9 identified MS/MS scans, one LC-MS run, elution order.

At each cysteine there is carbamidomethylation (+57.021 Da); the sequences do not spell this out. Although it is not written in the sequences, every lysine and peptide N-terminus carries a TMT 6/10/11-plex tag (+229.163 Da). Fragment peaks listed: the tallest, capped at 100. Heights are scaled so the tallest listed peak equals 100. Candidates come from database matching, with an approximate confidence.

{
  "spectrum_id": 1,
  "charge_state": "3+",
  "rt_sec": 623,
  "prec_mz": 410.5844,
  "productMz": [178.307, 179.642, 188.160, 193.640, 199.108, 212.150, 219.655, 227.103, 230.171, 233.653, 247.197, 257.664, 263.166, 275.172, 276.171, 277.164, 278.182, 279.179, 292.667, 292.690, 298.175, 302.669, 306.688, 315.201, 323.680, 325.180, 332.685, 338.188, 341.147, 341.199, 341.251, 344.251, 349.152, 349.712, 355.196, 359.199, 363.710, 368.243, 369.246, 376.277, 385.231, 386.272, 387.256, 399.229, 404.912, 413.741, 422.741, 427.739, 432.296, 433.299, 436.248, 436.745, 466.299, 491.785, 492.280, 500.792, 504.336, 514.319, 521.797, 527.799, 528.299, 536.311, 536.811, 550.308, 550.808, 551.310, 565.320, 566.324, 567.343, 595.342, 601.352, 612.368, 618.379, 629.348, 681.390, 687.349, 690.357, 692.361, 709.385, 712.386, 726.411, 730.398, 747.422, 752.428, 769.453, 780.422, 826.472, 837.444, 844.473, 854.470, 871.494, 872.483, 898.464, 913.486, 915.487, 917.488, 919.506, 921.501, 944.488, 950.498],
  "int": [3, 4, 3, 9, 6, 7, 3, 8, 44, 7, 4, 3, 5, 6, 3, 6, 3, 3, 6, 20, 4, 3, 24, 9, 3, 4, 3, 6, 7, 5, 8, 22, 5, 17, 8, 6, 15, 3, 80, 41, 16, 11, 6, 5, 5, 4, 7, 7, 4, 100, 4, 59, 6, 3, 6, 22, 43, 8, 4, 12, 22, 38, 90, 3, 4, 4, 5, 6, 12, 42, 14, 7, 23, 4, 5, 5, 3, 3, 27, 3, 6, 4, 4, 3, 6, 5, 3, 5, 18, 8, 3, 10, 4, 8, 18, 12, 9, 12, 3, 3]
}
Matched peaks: y1 = 376.277, y2 = 433.299, y3 = 504.336, y4 = 618.379, y5 = 747.422, y6 = 844.473, y6++ = 422.741, b1 = 386.272, b1++ = 193.640, b3 = 612.368, b3++ = 306.688, b4 = 726.411, b4++ = 363.710, b5++ = 399.229, b6 = 854.470, b6++ = 427.739, y4-NH3 = 601.352, y5-NH3 = 730.398, y6-H2O = 826.472, b2-NH3 = 466.299, b2-NH3++ = 233.653, b3-NH3 = 595.342, b3-NH3++ = 298.175, b4-NH3 = 709.385, b4-NH3++ = 355.196, b5-NH3 = 780.422, b6-NH3 = 837.444, precursor-NH3+++ = 404.912, internal-PEN = 341.147, cleaved tag = 230.171
What it could be:
1) RPENAGK, probability 0.99

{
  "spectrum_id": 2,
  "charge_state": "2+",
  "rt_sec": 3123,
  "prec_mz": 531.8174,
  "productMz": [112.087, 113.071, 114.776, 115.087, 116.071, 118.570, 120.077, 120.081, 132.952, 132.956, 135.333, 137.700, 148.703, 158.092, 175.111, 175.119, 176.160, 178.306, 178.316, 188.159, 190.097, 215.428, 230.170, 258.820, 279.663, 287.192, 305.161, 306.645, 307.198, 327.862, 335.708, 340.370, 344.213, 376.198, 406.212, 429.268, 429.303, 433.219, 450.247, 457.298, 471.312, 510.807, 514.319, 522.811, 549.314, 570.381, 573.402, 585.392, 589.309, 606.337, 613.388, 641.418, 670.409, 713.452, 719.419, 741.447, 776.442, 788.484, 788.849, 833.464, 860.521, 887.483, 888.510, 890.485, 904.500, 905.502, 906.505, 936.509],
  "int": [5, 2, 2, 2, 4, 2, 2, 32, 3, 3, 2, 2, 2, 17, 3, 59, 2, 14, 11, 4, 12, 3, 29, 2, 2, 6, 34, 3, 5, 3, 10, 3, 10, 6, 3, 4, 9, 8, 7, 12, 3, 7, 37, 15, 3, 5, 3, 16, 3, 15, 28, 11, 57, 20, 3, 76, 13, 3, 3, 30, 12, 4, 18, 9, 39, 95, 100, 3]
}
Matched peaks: y1 = 175.119, y4 = 450.247, y5 = 549.314, y6 = 606.337, y7 = 719.419, y8 = 776.442, b1 = 287.192, b2 = 344.213, b3 = 457.298, b4 = 514.319, b5 = 613.388, b6 = 670.409, b7 = 741.447, b8 = 888.510, y1-NH3 = 158.092, y2-NH3 = 305.161, y3-NH3 = 376.198, y4-NH3 = 433.219, y6-NH3 = 589.309, a3 = 429.303, a5 = 585.392, a7 = 713.452, a8 = 860.521, precursor-H2O++ = 522.811, R-NH3 immonium = 112.087, F immonium = 120.081, cleaved tag = 230.170
What it could be:
1) GGLGVGAFR, probability 0.99

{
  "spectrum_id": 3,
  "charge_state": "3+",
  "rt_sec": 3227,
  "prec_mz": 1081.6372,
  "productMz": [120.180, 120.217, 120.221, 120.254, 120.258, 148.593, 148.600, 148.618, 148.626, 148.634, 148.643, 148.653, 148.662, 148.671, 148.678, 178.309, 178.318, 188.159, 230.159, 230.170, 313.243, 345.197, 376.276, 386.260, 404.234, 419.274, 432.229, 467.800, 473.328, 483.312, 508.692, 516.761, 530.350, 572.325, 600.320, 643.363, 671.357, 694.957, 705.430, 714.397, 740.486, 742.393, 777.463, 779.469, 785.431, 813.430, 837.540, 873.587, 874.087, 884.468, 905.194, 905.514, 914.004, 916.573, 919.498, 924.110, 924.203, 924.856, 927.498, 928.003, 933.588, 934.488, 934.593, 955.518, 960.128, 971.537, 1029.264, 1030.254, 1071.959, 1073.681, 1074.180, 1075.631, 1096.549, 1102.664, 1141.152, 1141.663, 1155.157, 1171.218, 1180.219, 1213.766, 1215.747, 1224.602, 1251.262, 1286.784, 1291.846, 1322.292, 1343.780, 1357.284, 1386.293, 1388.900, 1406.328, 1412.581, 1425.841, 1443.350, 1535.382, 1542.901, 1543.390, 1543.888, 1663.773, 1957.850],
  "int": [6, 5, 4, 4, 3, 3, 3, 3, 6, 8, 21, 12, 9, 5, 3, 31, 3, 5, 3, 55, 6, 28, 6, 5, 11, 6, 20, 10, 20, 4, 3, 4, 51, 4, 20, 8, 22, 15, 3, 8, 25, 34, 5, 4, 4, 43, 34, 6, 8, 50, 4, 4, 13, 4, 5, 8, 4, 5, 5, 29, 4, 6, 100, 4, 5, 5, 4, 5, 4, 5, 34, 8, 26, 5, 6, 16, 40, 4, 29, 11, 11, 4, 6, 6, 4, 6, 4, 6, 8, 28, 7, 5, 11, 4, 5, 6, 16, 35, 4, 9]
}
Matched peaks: y1 = 376.276, y2 = 473.328, y3 = 530.350, y5 = 740.486, y6 = 837.540, y6++ = 419.274, y7 = 934.593, y7++ = 467.800, y8 = 1291.846, y9 = 1388.900, y9++ = 694.957, y10++ = 873.587, y11++ = 924.110, y15++ = 1074.180, y17++ = 1180.219, y18++ = 1215.747, y19++ = 1251.262, y20++ = 1286.784, y21++ = 1322.292, y23++ = 1406.328, b1 = 345.197, b2 = 432.229, b4 = 600.320, b5 = 671.357, b6 = 742.393, b7 = 813.430, b8 = 884.468, b10 = 1096.549, b12 = 1224.602, b16++ = 928.003, b18++ = 1155.157, b22++ = 1357.284, y17-H2O++ = 1171.218, a2 = 404.234, a4 = 572.325, a5 = 643.363, a6 = 714.397, a7 = 785.431, precursor-H2O+++ = 1075.631, cleaved tag = 230.170, y10++ M+1 = 874.087
What it could be:
1) DSPAAAAAPDGATATKPKPPPIGPK, probability 0.99

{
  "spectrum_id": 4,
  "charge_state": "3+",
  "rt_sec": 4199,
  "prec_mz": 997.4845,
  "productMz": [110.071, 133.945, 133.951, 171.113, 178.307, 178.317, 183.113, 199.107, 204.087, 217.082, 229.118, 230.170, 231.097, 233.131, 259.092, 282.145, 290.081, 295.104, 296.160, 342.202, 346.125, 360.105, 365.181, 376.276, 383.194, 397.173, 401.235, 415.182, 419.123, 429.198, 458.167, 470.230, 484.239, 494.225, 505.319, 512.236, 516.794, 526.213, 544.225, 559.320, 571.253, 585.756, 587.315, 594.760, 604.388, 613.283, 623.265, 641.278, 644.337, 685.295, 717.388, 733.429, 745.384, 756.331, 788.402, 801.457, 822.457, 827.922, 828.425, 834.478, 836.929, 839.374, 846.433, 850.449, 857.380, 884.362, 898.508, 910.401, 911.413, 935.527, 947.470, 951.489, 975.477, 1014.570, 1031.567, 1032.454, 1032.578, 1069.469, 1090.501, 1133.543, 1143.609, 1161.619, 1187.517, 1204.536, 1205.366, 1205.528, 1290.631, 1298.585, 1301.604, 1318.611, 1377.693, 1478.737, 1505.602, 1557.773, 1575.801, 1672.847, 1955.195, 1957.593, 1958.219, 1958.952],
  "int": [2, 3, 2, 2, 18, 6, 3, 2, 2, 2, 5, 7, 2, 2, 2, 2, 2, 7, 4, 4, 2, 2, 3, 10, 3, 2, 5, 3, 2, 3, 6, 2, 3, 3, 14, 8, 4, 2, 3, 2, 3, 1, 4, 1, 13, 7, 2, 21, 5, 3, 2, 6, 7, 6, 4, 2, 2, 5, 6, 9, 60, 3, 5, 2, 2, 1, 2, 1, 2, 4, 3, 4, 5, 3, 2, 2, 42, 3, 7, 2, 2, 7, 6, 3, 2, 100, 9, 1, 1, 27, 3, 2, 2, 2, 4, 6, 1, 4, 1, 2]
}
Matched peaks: y1 = 376.276, y2 = 505.319, y3 = 604.388, y4 = 733.429, y5 = 834.478, y6 = 935.527, y7 = 1032.578, y7++ = 516.794, y8 = 1161.619, y10 = 1377.693, y11 = 1478.737, y12 = 1575.801, y12++ = 788.402, y13 = 1672.847, y13++ = 836.929, b2 = 401.235, b3 = 587.315, b4 = 644.337, b5 = 745.384, b6 = 846.433, b7 = 975.477, b8 = 1090.501, b9 = 1205.528, b10 = 1318.611, y7-H2O = 1014.570, y8-H2O = 1143.609, y12-H2O = 1557.773, y13-H2O++ = 827.922, b6-H2O = 828.425, b9-H2O = 1187.517, a3 = 559.320, a5 = 717.388, internal-PT-CO = 171.113, internal-PT = 199.107, internal-SE = 217.082, internal-DI = 229.118, internal-TE = 231.097, internal-EE = 259.092, internal-PPT = 296.160, internal-TED = 346.125, internal-EDD = 360.105, internal-PPTS = 383.194, internal-PTSE = 415.182, internal-EPTT = 429.198, internal-PPTSE = 512.236, internal-PTSEE = 544.225, internal-PPTSEE = 641.278, cleaved tag = 230.170
What it could be:
1) GNWGTTEDDIPPTSEEPTTEVEK, probability 0.90

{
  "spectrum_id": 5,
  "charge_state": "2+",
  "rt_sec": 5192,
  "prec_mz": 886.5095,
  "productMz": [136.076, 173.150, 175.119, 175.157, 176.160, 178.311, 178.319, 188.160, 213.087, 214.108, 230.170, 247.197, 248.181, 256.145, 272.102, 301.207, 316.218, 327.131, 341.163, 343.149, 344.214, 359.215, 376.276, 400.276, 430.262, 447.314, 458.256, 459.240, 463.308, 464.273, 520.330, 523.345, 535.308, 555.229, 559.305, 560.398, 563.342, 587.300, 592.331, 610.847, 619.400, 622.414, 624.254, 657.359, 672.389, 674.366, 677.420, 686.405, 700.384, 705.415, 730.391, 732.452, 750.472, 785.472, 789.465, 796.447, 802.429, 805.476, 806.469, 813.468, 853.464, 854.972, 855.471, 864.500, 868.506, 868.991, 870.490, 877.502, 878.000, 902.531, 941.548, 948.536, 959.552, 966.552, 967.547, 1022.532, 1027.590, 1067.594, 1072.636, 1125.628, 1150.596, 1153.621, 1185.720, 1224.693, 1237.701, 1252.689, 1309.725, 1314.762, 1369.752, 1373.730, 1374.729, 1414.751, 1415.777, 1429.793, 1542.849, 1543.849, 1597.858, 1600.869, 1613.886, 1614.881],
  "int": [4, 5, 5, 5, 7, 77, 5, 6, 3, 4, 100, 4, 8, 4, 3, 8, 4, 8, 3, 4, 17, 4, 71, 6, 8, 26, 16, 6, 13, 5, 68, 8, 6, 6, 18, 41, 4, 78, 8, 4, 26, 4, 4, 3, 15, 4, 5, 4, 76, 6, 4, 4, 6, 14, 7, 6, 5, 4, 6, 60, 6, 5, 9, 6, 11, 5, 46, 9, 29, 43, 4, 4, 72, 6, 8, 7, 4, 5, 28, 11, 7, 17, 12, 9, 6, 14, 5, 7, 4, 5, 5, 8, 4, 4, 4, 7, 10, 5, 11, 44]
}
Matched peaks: y1 = 376.276, y2 = 463.308, y3 = 520.330, y4 = 619.400, y5 = 805.476, y6 = 902.531, y7 = 959.552, y8 = 1072.636, y9 = 1185.720, y10 = 1314.762, b1 = 344.214, b2 = 458.256, b3 = 587.300, b4 = 700.384, b5 = 813.468, b6 = 870.490, b7 = 967.547, b8 = 1153.621, b9 = 1252.689, y7-H2O = 941.548, b5-NH3 = 796.447, b6-NH3 = 853.464, a1 = 316.218, a2 = 430.262, a3 = 559.305, a4 = 672.389, a5 = 785.472, a8 = 1125.628, a9 = 1224.693, precursor-H2O++ = 877.502, precursor-NH3++ = 878.000, internal-GPW = 341.163, cleaved tag = 230.170
What it could be:
1) NNELLGPWVGSK, probability 0.99

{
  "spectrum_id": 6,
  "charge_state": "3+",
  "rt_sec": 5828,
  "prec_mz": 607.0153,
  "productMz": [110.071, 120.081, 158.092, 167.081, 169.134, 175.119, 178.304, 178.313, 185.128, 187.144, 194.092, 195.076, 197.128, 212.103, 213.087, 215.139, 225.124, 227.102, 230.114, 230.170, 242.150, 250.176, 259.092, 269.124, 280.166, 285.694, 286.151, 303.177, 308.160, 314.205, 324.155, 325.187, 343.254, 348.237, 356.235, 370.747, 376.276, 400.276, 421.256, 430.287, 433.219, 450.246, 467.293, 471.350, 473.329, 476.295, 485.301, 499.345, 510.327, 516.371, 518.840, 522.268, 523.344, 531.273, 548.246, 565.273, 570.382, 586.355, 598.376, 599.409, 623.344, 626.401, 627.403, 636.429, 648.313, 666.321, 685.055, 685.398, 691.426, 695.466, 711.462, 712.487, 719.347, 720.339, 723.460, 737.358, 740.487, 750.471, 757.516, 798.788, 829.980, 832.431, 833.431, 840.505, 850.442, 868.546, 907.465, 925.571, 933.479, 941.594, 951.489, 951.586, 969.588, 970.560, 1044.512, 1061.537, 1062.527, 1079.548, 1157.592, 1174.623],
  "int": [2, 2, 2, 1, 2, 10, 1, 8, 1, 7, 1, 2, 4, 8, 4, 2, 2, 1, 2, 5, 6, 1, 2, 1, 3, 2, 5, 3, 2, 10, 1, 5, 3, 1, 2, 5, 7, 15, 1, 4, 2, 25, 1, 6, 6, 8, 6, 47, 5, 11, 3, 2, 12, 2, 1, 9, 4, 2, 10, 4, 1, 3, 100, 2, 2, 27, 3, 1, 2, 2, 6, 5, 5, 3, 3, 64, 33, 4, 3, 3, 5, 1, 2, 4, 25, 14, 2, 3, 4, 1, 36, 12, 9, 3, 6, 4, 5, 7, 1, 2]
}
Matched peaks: y1 = 175.119, y2 = 303.177, y3 = 450.246, y4 = 565.273, y5 = 666.321, y6 = 737.358, y7 = 850.442, y8 = 951.489, y9 = 1079.548, b1 = 343.254, b2 = 400.276, b3 = 499.345, b4 = 627.403, b5 = 740.487, b6 = 868.546, b7 = 969.588, y1-NH3 = 158.092, y2-NH3 = 286.151, y3-NH3 = 433.219, y4-NH3 = 548.246, y5-H2O = 648.313, y6-H2O = 719.347, y7-H2O = 832.431, y8-H2O = 933.479, y9-H2O = 1061.537, y9-NH3 = 1062.527, y9-H2O++ = 531.273, y10-H2O = 1174.623, b5-NH3 = 723.460, b7-H2O = 951.586, a3 = 471.350, a4 = 599.409, a5 = 712.487, a7 = 941.594, internal-IA = 185.128, internal-TI-CO = 187.144, internal-TI-H2O = 197.128, internal-QT-H2O = 212.103, internal-TI = 215.139, internal-QT = 230.114, internal-QL = 242.150, F immonium = 120.081, cleaved tag = 230.170
What it could be:
1) LGVQLQTIATDFQR, probability 0.99

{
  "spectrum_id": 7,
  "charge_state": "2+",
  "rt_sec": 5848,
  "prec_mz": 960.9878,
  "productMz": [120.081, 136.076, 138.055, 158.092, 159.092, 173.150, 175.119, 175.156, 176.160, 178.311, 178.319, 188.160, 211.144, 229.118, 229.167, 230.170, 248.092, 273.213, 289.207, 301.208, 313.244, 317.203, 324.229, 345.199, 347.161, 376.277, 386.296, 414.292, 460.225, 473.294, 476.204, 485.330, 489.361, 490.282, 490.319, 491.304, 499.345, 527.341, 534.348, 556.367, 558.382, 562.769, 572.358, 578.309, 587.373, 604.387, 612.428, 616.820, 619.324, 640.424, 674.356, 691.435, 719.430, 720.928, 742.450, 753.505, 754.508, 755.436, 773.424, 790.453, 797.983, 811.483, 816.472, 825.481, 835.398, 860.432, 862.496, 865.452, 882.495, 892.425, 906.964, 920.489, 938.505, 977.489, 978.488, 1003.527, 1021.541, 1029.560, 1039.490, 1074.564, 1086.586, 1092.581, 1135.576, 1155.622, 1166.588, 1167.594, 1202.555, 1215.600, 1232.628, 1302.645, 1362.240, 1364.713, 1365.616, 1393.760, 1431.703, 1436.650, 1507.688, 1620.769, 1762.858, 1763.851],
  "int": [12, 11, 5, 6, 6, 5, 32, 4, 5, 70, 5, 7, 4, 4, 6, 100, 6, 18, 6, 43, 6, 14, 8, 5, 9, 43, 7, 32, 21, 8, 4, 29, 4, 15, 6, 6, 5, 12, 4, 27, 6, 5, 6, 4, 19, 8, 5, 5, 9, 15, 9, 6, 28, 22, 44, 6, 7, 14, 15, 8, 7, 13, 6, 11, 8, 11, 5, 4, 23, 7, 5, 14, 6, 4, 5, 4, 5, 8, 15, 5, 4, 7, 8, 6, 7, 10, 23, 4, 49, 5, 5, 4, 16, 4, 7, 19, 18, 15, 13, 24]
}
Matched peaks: y1 = 175.119, y4 = 490.282, y5 = 619.324, y7 = 835.398, y8 = 892.425, y9 = 1039.490, y10 = 1202.555, y11 = 1365.616, y12 = 1436.650, y13 = 1507.688, y14 = 1620.769, b1 = 301.208, b2 = 414.292, b3 = 485.330, b4 = 556.367, b5 = 719.430, b6 = 882.495, b7 = 1029.560, b8 = 1086.586, b11 = 1431.703, y1-NH3 = 158.092, a1 = 273.213, a2 = 386.296, a5 = 691.435, F immonium = 120.081, Y immonium = 136.076, cleaved tag = 230.170
What it could be:
1) ALAAYYFGSEEAMIR, probability 0.99
Another precursor seems to contribute: SPLLIFNDADIDK (2+), giving y1 = 376.277, y2 = 491.304, b3 = 527.341, y3 = 604.387, b4 = 640.424, b5 = 753.505, y5 = 790.453, y8 = 1166.588

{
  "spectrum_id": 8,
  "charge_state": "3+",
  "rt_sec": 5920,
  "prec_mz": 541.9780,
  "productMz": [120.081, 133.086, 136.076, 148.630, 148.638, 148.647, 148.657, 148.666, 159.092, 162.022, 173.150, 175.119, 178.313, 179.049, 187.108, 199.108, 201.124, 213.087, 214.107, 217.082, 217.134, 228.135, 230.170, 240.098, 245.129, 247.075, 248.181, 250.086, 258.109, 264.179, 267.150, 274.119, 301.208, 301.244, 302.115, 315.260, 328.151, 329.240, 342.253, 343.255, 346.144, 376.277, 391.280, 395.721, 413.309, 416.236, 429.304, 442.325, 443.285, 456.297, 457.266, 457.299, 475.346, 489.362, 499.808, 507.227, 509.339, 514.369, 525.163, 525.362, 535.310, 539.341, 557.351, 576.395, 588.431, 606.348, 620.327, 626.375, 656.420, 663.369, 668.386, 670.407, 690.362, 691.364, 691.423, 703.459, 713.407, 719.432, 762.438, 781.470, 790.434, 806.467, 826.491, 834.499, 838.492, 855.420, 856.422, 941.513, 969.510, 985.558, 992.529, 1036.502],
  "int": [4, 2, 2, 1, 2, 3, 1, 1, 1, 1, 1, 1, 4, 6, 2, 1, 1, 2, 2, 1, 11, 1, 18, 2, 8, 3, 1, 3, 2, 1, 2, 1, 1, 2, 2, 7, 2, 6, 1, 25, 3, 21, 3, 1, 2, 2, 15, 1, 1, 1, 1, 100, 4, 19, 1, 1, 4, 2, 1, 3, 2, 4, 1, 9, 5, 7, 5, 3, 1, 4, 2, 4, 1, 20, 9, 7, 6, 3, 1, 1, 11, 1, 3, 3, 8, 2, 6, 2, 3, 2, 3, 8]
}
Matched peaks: y1 = 376.277, y2 = 489.362, y3 = 588.431, y4 = 703.459, y5 = 834.499, b1 = 301.208, b2 = 416.236, b4 = 620.327, b5 = 691.364, b6 = 790.434, b8 = 1036.502, a3 = 535.310, a5 = 663.369, a6 = 762.438, internal-GAV = 228.135, internal-VMD = 346.144, F immonium = 120.081, cleaved tag = 230.170
What it could be:
1) ADFGAVMDVLK, probability 0.99

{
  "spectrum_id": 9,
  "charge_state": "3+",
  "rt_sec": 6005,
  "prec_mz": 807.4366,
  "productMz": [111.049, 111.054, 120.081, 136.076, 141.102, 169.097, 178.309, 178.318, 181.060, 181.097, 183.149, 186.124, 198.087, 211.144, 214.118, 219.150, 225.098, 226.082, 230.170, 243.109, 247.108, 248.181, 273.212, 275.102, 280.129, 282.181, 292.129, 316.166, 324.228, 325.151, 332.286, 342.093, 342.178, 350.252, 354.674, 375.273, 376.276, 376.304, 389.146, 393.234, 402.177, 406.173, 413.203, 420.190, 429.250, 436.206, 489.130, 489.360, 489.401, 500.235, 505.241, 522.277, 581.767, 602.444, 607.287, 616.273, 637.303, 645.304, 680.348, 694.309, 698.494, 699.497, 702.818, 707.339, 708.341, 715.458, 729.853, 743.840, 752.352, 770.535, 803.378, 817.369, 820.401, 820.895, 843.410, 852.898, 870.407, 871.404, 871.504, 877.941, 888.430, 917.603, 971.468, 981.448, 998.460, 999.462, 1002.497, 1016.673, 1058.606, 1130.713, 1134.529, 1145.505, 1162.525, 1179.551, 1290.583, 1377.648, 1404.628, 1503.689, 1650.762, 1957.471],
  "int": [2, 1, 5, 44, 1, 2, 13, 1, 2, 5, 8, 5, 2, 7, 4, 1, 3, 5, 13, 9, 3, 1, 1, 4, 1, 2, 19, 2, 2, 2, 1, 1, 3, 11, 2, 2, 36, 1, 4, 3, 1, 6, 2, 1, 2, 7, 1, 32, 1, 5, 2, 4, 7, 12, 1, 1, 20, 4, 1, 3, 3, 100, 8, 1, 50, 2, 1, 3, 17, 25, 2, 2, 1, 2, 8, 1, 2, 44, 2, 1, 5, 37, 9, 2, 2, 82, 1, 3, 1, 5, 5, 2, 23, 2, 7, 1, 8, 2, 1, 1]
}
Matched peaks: y1 = 376.276, y2 = 489.360, y3 = 602.444, y4 = 699.497, y4++ = 350.252, y5 = 770.535, y6 = 917.603, y7 = 1016.673, y8 = 1130.713, b1 = 393.234, b2 = 522.277, b3 = 637.303, b4 = 708.341, b5 = 871.404, b6 = 999.462, b7 = 1162.525, b8 = 1290.583, b9 = 1404.628, b10 = 1503.689, b11 = 1650.762, b6-H2O = 981.448, b7-NH3 = 1145.505, a4 = 680.348, a5 = 843.410, a6 = 971.468, a7 = 1134.529, internal-AP-CO = 141.102, internal-AP = 169.097, internal-PL-CO = 183.149, internal-NV-CO = 186.124, internal-PL = 211.144, internal-NV = 214.118, internal-QN = 243.109, internal-APL = 282.181, internal-YQ = 292.129, internal-FAP = 316.166, internal-PLI = 324.228, internal-QNV = 342.178, internal-YQN = 406.173, internal-QYQ = 420.190, internal-FAPL = 429.250, internal-YQNV = 505.241, F immonium = 120.081, Y immonium = 136.076, cleaved tag = 230.170
What it could be:
1) YEDAYQYQNVFAPLIK, probability 0.99

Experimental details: The sample under study is from Arabidopsis thaliana. Seedlings lysed in urea/SDS buffer, FASP digestion, TMT6 labelling, offline pre-fractionation on Ultimate 3000, nano-LC-MS/MS on Orbitrap Fusion Lumos with EASY-nLC; Proteome Discoverer 2.1 and Scaffold Q+. Sample details: strain: Col-4; material: seedlings; genotype: wild type; medium: half-strength Murashige and Skoog, 1% sucrose, agar; fraction: 5. Digested with trypsin. Acquisition details: instrument Orbitrap Fusion Lumos, fragmentation HCD.